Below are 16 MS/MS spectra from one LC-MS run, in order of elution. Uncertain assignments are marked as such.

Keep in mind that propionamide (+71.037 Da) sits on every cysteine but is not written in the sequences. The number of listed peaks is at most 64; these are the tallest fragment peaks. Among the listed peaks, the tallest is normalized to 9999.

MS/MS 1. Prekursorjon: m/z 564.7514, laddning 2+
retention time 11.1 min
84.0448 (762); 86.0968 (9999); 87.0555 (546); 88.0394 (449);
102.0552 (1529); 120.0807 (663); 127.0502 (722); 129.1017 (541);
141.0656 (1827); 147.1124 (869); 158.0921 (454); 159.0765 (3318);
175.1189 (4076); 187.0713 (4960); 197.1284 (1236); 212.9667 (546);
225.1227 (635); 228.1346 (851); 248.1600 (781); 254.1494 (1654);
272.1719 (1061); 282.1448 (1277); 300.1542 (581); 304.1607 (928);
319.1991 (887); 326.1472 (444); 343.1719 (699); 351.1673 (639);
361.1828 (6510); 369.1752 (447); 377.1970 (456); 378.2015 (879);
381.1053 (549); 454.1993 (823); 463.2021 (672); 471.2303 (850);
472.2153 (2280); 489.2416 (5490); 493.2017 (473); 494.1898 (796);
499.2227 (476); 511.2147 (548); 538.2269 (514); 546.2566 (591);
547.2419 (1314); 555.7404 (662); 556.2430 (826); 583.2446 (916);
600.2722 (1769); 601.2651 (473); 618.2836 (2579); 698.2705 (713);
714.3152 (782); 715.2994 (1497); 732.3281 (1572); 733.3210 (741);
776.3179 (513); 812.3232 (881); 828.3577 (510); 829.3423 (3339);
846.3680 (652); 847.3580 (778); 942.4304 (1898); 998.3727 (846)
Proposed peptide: GELN[-17.0265]NEQGER - weak, 55%; else GELNN[-17.0265]EQGER - very weak, 20%
What each peak is, assuming the first: 84.0448 -> E-H2O immonium, 86.0968 -> L/I immonium, 87.0555 -> N immonium, 102.0552 -> E immonium, 158.0921 -> y(1)-NH3, 159.0765 -> a(2), 175.1189 -> y(1), 187.0713 -> b(2), 282.1448 -> b(3)-H2O, 300.1542 -> b(3), 304.1607 -> y(2), 343.1719 -> y(3)-H2O, 361.1828 -> y(3), 463.2021 -> y(8)-NH3 2+, 471.2303 -> y(4)-H2O, 472.2153 -> y(4)-NH3, 489.2416 -> y(4), 493.2017 -> b(5)-H2O, 494.1898 -> b(5)-NH3, 511.2147 -> b(5), 555.7404 -> prec-H2O 2+, 556.2430 -> prec-H2O 2+ 13C, 600.2722 -> y(5)-H2O, 618.2836 -> y(5), 714.3152 -> y(6)-H2O, 715.2994 -> y(6)-NH3, 732.3281 -> y(6), 812.3232 -> y(7)-NH3, 829.3423 -> y(7), 942.4304 -> y(8)

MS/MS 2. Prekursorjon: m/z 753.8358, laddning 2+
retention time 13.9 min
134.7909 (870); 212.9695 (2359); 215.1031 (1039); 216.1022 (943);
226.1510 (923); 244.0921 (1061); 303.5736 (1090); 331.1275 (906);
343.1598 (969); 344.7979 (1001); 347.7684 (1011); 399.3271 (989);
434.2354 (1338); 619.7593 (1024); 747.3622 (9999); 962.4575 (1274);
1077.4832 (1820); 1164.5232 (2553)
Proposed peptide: VDQSDSQPSEASTR - strong, 90%
Cleavages seen: 6 of 13
Specificity: one end was not made by the enzyme
Stretches of unproven order: V1-D2, S6-Q7, P8-E10, A11-R14
What each peak is: 215.1031 -> b(2), 244.0921 -> internal DQ, 331.1275 -> internal DQS, 343.1598 -> b(3), 434.2354 -> y(4), 747.3622 -> y(7), 962.4575 -> y(9), 1077.4832 -> y(10), 1164.5232 -> y(11)

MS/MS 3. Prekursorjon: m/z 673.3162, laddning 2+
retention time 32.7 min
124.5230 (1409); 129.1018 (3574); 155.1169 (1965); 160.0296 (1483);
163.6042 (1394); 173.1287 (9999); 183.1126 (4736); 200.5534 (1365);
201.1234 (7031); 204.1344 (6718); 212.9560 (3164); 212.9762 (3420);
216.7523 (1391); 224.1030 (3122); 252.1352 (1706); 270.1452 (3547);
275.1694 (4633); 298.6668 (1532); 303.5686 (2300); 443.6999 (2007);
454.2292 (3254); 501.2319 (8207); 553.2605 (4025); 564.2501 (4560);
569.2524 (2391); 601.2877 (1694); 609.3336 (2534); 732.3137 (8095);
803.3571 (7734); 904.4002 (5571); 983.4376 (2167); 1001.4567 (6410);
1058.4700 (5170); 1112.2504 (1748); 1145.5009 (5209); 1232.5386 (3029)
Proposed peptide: unknown

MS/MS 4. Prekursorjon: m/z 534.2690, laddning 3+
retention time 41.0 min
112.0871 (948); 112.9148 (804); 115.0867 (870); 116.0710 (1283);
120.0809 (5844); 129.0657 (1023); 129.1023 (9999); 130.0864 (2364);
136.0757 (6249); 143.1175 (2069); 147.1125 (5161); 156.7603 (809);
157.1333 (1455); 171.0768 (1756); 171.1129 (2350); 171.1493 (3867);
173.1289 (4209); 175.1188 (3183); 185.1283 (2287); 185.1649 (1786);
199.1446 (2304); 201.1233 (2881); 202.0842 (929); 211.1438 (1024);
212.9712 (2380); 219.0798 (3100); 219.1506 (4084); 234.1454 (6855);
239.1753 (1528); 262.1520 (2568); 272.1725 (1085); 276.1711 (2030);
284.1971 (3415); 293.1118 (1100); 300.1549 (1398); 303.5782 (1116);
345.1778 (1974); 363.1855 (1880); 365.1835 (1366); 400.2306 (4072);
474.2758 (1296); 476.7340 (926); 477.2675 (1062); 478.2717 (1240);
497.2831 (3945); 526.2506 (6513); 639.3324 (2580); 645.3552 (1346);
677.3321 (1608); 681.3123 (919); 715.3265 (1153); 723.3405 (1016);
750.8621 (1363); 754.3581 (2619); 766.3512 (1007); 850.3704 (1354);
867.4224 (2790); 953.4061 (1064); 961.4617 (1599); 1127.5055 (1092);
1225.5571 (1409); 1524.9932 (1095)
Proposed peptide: VFKVENEDIYESK as its M+1 isotope - very strong, 99%
Cleavages seen: 9 of 12
Stretches of unproven order: V4-E7
What each peak is: 120.0809 -> F immonium, 129.1023 -> y(1)-H2O, 130.0864 -> y(1)-NH3, 136.0757 -> Y immonium, 147.1125 -> y(1), 219.1506 -> a(2), 234.1454 -> y(2), 345.1778 -> y(3)-H2O, 363.1855 -> y(3), 526.2506 -> y(4), 639.3324 -> y(5), 677.3321 -> y(11) 2+, 750.8621 -> y(12) 2+, 754.3581 -> y(6), 961.4617 -> b(8), 1225.5571 -> y(10)

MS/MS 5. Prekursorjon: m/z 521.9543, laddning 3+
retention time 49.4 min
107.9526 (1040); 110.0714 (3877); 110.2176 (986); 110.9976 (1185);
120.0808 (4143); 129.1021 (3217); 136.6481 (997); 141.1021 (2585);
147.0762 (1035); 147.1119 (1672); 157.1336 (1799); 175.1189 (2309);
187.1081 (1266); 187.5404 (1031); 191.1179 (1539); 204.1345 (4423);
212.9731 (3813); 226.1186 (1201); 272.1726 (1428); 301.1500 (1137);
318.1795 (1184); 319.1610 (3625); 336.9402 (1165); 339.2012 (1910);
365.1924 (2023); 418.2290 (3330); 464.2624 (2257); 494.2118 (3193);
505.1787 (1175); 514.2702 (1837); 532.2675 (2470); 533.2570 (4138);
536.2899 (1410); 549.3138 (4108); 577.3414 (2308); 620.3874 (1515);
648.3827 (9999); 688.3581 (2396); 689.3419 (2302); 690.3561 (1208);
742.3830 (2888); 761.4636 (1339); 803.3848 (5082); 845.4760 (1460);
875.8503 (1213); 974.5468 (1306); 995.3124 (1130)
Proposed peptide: VGHAVLAINGVDVN[+0.9840]GK - very strong, 98%
Cleavages seen: 11 of 15
Stretches of unproven order: V1-A4, G10-V11
What each peak is: 110.0714 -> H immonium, 129.1021 -> a(2), 147.1119 -> y(1), 187.1081 -> y(2)-NH3, 204.1345 -> y(2), 301.1500 -> y(3)-H2O, 319.1610 -> y(3), 365.1924 -> b(4), 418.2290 -> y(4), 464.2624 -> b(5), 533.2570 -> y(5), 577.3414 -> b(6), 620.3874 -> a(7), 648.3827 -> b(7), 689.3419 -> y(7), 761.4636 -> b(8), 803.3848 -> y(8)

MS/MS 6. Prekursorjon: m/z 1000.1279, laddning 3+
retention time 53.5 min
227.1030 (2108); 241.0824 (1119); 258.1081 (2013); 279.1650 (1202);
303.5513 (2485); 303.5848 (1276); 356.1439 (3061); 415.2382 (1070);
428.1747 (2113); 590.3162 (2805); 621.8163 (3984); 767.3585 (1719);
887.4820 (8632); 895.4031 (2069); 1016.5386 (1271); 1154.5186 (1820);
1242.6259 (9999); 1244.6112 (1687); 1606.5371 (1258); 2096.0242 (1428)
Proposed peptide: SPENPELQMQQESQEPEEPSLGGTEVK as its M+1 isotope - strong, 90%
Cleavages seen: 6 of 26
Stretches of unproven order: S1-N4, P5-L7, Q8-Q10, Q11-E15, P16-E18, P19-L21, G22-K27
What each peak is: 227.1030 -> internal PE, 258.1081 -> internal QE, 356.1439 -> internal EPE, 428.1747 -> b(4), 590.3162 -> y(6), 621.8163 -> y(12) 2+, 767.3585 -> b(7), 887.4820 -> y(9), 1154.5186 -> b(10), 1242.6259 -> y(12)

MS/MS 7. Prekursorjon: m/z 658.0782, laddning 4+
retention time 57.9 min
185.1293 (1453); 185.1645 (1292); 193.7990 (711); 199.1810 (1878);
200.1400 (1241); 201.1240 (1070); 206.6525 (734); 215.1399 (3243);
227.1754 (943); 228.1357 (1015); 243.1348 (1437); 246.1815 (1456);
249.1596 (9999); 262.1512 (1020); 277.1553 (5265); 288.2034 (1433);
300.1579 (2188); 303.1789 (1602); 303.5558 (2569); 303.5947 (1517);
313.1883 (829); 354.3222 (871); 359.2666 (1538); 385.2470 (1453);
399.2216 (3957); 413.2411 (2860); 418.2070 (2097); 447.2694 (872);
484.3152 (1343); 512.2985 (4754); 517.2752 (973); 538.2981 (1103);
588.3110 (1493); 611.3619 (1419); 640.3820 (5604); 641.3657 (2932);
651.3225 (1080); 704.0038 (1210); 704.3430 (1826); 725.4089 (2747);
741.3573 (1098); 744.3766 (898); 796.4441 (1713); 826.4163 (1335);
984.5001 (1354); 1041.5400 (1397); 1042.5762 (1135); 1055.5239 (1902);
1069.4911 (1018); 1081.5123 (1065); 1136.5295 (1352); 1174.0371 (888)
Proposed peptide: YLLEGTAETHELTEGSTANVLHSR as its M+1 isotope - strong, 90%
Cleavages seen: 9 of 23
Stretches of unproven order: Y1-L2, L3-E4, G5-T6, A7-E14, G15-T17, L21-H22, S23-R24
What each peak is: 249.1596 -> a(2), 262.1512 -> y(2), 277.1553 -> b(2), 300.1579 -> internal LEG, 413.2411 -> internal LLEG, 512.2985 -> y(4), 611.3619 -> y(5), 651.3225 -> y(18) 3+, 704.0038 -> y(20) 3+, 704.3430 -> y(20) 3+ 13C, 725.4089 -> y(6), 796.4441 -> y(7), 1041.5400 -> y(10), 1055.5239 -> y(20) 2+

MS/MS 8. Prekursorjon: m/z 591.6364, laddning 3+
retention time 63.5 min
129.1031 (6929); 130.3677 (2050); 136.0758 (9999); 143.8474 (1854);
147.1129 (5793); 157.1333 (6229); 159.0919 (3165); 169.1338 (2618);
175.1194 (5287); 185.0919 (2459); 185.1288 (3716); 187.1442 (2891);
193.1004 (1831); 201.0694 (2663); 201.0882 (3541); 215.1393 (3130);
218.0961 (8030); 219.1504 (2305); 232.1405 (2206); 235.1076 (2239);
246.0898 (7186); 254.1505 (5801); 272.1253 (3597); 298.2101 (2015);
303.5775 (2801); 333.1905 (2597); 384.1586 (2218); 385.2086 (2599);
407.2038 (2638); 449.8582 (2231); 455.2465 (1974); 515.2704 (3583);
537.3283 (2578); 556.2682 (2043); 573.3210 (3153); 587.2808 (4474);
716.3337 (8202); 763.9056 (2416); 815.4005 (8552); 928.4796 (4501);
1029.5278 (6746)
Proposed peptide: ACLAEAITLVESTHSR as its M+1 isotope - strong, 90%
Cleavages seen: 7 of 15
Stretches of unproven order: A1-C2, L3-I7, S12-S15
What each peak is: 175.1194 -> y(1), 218.0961 -> a(2), 246.0898 -> b(2), 272.1253 -> internal AEA, 385.2086 -> internal LAEA, 515.2704 -> y(9) 2+, 587.2808 -> y(5), 716.3337 -> y(6), 763.9056 -> y(14) 2+, 815.4005 -> y(7), 928.4796 -> y(8), 1029.5278 -> y(9)

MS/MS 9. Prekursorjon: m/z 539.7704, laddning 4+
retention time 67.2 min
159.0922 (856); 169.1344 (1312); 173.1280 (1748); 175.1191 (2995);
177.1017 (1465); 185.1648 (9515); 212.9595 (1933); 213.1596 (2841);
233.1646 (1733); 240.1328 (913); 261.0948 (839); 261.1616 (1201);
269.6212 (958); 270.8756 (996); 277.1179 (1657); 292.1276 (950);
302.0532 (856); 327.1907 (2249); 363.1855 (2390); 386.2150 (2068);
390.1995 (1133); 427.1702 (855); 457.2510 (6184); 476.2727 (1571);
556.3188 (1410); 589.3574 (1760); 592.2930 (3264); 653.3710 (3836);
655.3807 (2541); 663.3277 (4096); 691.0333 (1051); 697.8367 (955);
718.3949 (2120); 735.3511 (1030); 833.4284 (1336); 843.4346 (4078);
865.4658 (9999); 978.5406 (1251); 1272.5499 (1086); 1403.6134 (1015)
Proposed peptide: GFSLQLSDHSEAMVPVAGPGR as its M+1 isotope - strong, 90%
Cleavages seen: 7 of 20
Stretches of unproven order: G1-S3, L4-M13, G18-G20
What each peak is: 175.1191 -> y(1), 177.1017 -> a(2), 292.1276 -> b(3), 327.1907 -> y(7) 2+, 386.2150 -> y(4), 457.2510 -> y(5), 556.3188 -> y(6), 653.3710 -> y(7), 1403.6134 -> b(13)

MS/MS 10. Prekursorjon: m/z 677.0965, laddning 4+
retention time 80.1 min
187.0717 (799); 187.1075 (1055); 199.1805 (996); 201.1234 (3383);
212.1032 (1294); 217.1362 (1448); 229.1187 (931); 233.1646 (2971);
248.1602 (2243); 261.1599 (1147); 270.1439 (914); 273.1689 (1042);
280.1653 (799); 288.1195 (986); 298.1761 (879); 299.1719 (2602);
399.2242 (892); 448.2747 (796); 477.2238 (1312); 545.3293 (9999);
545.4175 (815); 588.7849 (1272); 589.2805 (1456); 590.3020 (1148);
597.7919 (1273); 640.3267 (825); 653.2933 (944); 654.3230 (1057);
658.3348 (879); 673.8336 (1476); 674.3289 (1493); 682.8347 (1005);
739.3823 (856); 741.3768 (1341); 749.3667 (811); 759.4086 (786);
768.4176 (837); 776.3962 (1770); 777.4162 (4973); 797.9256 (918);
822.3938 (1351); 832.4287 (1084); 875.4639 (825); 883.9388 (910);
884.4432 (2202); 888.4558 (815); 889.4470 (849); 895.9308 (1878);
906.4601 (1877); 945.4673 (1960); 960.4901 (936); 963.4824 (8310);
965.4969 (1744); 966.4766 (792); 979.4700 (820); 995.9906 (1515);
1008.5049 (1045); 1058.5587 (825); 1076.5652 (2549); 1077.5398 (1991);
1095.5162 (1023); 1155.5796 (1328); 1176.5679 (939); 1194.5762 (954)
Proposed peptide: GLQVVEHACSVTSLMLGETMPSITK as its M+3 isotope - strong, 90%
Cleavages seen: 11 of 24
Stretches of unproven order: G1-Q3, V4-C9, T12-M15, T19-M20, S22-I23, T24-K25
What each peak is: 187.0717 -> internal GE, 187.1075 -> internal SV, 201.1234 -> internal VT, 229.1187 -> internal VE, 248.1602 -> y(2), 273.1689 -> y(5) 2+, 280.1653 -> internal PSI-H2O, 288.1195 -> internal GET, 298.1761 -> internal PSI, 299.1719 -> b(3), 399.2242 -> internal PSIT, 448.2747 -> y(4), 545.3293 -> y(5), 589.2805 -> b(11)-NH3 2+, 597.7919 -> b(11) 2+, 682.8347 -> b(13)-H2O 2+, 739.3823 -> b(14)-H2O 2+, 759.4086 -> y(7)-H2O, 777.4162 -> y(7), 888.4558 -> y(8)-H2O, 906.4601 -> y(8), 945.4673 -> y(9)-H2O, 963.4824 -> y(9), 1008.5049 -> b(9), 1058.5587 -> y(10)-H2O, 1076.5652 -> y(10), 1095.5162 -> b(10), 1176.5679 -> b(11)-H2O

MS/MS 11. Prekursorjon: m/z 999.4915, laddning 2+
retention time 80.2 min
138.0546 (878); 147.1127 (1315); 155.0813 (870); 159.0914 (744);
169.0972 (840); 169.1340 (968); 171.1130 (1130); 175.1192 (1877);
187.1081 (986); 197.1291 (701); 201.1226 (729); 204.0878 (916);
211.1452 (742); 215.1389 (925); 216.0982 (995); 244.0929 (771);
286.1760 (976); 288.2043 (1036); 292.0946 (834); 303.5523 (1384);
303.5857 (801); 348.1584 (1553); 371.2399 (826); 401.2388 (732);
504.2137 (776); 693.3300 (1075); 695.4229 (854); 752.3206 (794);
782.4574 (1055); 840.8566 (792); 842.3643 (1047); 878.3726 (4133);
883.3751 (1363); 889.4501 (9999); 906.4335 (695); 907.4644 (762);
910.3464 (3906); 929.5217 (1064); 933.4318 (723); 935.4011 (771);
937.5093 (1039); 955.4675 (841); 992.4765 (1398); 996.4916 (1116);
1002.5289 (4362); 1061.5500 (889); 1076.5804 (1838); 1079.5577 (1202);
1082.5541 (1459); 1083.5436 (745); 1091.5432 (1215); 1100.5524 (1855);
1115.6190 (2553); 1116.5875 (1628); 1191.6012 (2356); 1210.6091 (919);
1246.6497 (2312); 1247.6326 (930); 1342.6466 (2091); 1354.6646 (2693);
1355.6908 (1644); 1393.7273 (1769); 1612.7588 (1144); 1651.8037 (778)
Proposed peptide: LAM[+31.9898]QEFMILPVGAENFR - strong, 85%
Cleavages seen: 8 of 16
Stretches of unproven order: L1-M3, Q4-E5, P10-V11, G12-F16
What each peak is: 175.1192 -> y(1), 348.1584 -> b(3), 693.3300 -> y(6), 752.3206 -> b(6), 883.3751 -> b(7), 889.4501 -> y(8), 1002.5289 -> y(9), 1115.6190 -> y(10), 1246.6497 -> y(11), 1393.7273 -> y(12)

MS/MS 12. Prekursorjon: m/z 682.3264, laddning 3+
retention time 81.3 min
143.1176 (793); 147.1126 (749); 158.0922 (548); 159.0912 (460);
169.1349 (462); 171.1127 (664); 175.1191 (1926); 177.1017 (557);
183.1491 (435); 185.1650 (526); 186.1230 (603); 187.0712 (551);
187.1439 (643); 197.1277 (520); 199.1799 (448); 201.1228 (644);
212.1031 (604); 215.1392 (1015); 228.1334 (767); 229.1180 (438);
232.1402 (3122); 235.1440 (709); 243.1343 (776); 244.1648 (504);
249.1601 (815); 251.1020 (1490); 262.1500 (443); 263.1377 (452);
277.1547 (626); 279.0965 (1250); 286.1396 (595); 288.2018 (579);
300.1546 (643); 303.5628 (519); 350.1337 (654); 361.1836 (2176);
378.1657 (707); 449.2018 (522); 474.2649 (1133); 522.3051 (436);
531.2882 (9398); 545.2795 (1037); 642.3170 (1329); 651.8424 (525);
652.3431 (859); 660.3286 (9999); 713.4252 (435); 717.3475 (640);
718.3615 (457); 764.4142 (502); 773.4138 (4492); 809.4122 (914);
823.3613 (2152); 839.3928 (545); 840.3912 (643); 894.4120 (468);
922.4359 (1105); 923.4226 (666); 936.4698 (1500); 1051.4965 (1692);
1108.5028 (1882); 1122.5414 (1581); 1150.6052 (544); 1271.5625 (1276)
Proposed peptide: GKEMVDYVADYLEGIEGR as its M+1 isotope - very strong, 99%
Cleavages seen: 13 of 17
Stretches of unproven order: G1-K2, E3-V5, D6-Y7
What each peak is: 143.1176 -> internal VA-CO, 158.0922 -> y(1)-NH3, 171.1127 -> internal VA, 175.1191 -> y(1), 186.1230 -> b(2), 187.0712 -> internal AD, 215.1392 -> internal LE-CO, 232.1402 -> y(2), 235.1440 -> internal YV-CO, 243.1343 -> internal LE, 249.1601 -> internal YL-CO, 251.1020 -> internal DY-CO, 263.1377 -> internal YV, 277.1547 -> internal YL, 279.0965 -> internal DY, 286.1396 -> internal VAD, 300.1546 -> internal LEG, 350.1337 -> internal ADY, 361.1836 -> y(3), 378.1657 -> internal VDY, 449.2018 -> internal DYVA, 474.2649 -> y(4), 531.2882 -> y(5), 545.2795 -> b(5), 642.3170 -> y(6)-H2O, 660.3286 -> y(6), 773.4138 -> y(7), 823.3613 -> b(7), 922.4359 -> b(8), 936.4698 -> y(8), 1051.4965 -> y(9), 1108.5028 -> b(10), 1122.5414 -> y(10), 1271.5625 -> b(11)

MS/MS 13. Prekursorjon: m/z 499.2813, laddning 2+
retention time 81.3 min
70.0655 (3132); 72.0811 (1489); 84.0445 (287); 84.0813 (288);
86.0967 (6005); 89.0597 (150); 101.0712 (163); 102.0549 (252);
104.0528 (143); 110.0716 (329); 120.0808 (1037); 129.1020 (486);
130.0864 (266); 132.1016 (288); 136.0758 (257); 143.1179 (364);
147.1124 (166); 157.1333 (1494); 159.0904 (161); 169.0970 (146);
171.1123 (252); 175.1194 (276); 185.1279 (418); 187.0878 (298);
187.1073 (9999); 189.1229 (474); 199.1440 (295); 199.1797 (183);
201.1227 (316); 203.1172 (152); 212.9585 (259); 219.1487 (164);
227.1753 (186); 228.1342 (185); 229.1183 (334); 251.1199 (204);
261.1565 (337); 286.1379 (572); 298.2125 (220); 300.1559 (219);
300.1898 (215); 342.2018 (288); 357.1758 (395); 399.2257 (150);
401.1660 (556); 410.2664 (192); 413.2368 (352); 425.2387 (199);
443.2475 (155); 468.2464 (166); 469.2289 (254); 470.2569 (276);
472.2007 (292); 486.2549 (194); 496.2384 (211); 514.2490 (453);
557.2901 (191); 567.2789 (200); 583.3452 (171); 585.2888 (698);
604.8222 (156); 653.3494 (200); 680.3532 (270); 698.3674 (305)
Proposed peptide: AIDGLDLLPA - very strong, 99%
Cleavages seen: 7 of 9
Specificity: one end was not made by the enzyme
Stretches of unproven order: A1-I2, P9-A10
What each peak is: 70.0655 -> P immonium, 86.0967 -> L/I immonium, 143.1179 -> internal GL-CO, 157.1333 -> a(2), 169.0970 -> y(2)-H2O, 171.1123 -> internal GL, 185.1279 -> b(2), 187.1073 -> y(2), 199.1797 -> internal LL-CO, 201.1227 -> internal ID-CO, 227.1753 -> internal LL, 229.1183 -> internal ID, 286.1379 -> internal IDG, 300.1559 -> b(3), 300.1898 -> y(3), 342.2018 -> internal LDL, 357.1758 -> b(4), 399.2257 -> internal IDGL, 401.1660 -> internal DGLD, 470.2569 -> b(5), 557.2901 -> a(6), 567.2789 -> b(6)-H2O, 585.2888 -> b(6), 680.3532 -> b(7)-H2O, 698.3674 -> b(7)

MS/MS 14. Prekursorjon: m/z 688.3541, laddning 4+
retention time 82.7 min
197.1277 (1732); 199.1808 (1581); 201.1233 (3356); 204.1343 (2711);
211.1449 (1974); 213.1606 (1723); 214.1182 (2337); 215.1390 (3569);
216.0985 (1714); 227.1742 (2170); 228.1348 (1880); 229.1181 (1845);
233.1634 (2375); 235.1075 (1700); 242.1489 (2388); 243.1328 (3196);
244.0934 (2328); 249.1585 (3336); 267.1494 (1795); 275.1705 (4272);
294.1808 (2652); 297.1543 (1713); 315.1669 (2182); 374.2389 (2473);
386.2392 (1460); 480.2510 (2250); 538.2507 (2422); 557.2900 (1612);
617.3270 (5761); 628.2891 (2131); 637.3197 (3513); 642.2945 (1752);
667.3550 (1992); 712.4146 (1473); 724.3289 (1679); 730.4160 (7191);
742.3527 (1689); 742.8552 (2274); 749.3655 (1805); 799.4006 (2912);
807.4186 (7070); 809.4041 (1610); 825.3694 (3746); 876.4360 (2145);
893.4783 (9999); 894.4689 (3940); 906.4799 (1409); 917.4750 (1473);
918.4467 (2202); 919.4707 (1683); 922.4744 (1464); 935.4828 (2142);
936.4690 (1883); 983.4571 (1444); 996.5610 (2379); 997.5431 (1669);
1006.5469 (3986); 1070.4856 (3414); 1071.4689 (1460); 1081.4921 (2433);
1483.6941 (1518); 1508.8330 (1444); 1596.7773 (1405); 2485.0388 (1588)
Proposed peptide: VTNVGDGTTHSTALELFLYLNEVAGK as its M+1 isotope - moderate, 75%
What each peak is: 201.1233 -> b(2), 204.1343 -> y(2), 228.1348 -> internal VAG, 275.1705 -> y(3), 297.1543 -> b(3)-H2O, 315.1669 -> b(3), 374.2389 -> y(4), 617.3270 -> y(6), 730.4160 -> y(7), 742.3527 -> b(15) 2+, 742.8552 -> b(15) 2+ 13C, 876.4360 -> y(8)-NH3, 893.4783 -> y(8), 1006.5469 -> y(9), 1483.6941 -> b(15), 1508.8330 -> y(13), 1596.7773 -> b(16)

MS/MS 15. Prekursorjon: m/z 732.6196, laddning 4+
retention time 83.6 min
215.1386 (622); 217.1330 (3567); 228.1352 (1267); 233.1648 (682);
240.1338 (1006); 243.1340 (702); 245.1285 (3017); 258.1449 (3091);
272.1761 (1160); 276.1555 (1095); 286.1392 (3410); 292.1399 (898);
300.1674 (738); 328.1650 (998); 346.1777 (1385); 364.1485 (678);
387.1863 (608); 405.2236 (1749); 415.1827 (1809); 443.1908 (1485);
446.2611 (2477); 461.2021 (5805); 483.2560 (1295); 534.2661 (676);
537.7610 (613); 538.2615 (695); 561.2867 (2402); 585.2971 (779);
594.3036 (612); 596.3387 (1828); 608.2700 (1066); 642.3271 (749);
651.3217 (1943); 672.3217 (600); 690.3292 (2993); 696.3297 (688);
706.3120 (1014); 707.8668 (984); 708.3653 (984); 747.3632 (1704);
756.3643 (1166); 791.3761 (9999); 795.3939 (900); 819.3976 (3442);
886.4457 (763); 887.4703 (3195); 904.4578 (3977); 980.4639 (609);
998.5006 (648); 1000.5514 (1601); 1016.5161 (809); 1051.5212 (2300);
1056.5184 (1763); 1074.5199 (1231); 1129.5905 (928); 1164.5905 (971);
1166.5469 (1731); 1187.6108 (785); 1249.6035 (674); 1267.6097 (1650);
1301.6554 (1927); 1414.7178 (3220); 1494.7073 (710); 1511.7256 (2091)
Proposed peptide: DGIEPGHIPGTINIPFTDFLTEDGLEK as its M+2 isotope - very strong, 99%
Cleavages seen: 17 of 26
Stretches of unproven order: D1-I3, P5-H7, P9-T11, P15-F16, G24-L25, E26-K27
What each peak is: 215.1386 -> internal TI, 217.1330 -> internal PF-CO, 228.1352 -> internal IN, 243.1340 -> internal IE, 245.1285 -> internal PF, 258.1449 -> a(3), 276.1555 -> y(2), 286.1392 -> b(3), 292.1399 -> internal PGH, 328.1650 -> internal PFT-H2O, 346.1777 -> internal PFT, 364.1485 -> internal FTD, 387.1863 -> y(7)-H2O 2+, 405.2236 -> internal PGHI, 415.1827 -> b(4), 446.2611 -> y(4), 461.2021 -> internal PFTD, 483.2560 -> internal PGTIN, 537.7610 -> b(11) 2+, 538.2615 -> b(11) 2+ 13C, 561.2867 -> y(5), 585.2971 -> b(12)-H2O 2+, 594.3036 -> b(12) 2+, 596.3387 -> internal PGTINI, 608.2700 -> internal PFTDF, 642.3271 -> b(13)-H2O 2+, 651.3217 -> b(13) 2+, 672.3217 -> y(6)-H2O, 690.3292 -> y(6), 706.3120 -> b(7), 707.8668 -> b(14) 2+, 708.3653 -> b(14) 2+ 13C, 747.3632 -> y(13)-H2O 2+, 756.3643 -> y(13) 2+, 791.3761 -> y(7), 819.3976 -> b(8), 886.4457 -> y(8)-H2O, 904.4578 -> y(8), 1051.5212 -> y(9), 1056.5184 -> b(11)-H2O, 1074.5199 -> b(11), 1166.5469 -> y(10), 1187.6108 -> b(12), 1249.6035 -> y(11)-H2O, 1267.6097 -> y(11), 1301.6554 -> b(13), 1414.7178 -> b(14), 1494.7073 -> y(13)-NH3, 1511.7256 -> y(13)

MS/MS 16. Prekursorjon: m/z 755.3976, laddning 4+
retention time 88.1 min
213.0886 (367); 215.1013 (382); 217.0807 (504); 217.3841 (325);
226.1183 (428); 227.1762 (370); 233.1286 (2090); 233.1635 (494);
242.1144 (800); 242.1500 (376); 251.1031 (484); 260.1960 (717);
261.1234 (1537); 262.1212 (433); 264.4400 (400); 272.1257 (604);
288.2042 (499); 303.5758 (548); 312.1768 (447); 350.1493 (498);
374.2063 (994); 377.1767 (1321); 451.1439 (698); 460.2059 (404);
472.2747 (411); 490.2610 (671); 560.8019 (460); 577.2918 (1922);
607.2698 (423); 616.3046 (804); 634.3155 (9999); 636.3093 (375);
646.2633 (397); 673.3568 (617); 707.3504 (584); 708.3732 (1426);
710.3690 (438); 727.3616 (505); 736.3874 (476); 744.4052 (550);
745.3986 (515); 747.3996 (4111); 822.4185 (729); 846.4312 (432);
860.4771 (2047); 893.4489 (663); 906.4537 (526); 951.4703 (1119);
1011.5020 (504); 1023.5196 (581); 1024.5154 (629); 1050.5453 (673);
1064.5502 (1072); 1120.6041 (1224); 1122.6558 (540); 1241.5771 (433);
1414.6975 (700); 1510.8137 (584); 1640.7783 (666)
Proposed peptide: STAEAFQIVLSHLLGDAGSPYLIGSISDR as its M+1 isotope - strong, 90%
Cleavages seen: 10 of 28
Stretches of unproven order: S1-A5, Q7-L14, G15-S19, P20-Y21, S27-R29
What each peak is: 227.1762 -> internal LL, 233.1286 -> internal PY-CO, 242.1144 -> b(3)-H2O, 242.1500 -> internal QI, 261.1234 -> internal PY, 272.1257 -> internal AEA, 374.2063 -> y(7) 2+, 377.1767 -> y(3), 460.2059 -> b(5), 490.2610 -> y(4), 560.8019 -> y(10) 2+, 577.2918 -> y(5), 607.2698 -> b(6), 616.3046 -> y(6)-H2O, 634.3155 -> y(6), 747.3996 -> y(7), 860.4771 -> y(8), 1120.6041 -> y(10), 1510.8137 -> b(14)

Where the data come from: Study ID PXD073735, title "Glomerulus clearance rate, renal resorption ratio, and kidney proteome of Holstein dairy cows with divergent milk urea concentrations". The sample comes from Bos taurus. Recorded for this sample: strain: German Holstein; material: kidney cortex and medulla; medium: total mixed ration, 15% crude protein. Digested with trypsin. Mass spectrometer used: Q Exactive HF.